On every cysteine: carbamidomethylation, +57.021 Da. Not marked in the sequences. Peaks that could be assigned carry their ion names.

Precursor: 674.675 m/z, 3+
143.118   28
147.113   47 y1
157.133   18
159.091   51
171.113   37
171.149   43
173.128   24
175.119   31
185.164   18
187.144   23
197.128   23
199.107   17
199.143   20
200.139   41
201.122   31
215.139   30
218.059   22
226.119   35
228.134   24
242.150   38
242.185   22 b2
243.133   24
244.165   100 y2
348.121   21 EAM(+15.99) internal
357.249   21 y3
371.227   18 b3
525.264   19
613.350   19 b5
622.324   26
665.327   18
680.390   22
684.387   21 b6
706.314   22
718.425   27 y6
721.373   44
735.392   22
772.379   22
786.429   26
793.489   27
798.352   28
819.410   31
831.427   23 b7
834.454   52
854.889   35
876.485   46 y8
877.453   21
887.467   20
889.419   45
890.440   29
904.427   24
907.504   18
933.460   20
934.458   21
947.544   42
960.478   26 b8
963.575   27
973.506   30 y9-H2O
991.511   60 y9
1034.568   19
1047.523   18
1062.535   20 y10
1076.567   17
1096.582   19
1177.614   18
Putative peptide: LKEIEAM(+15.99)EADGTFDVLPK 0.99
Elemental formula: C89H144N20O31S; Matched intensity: 27%; Backbone bonds with an ion: 12 of 17; Observed mass: 2021.003 Da

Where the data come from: The proteins underwent trypsin digestion.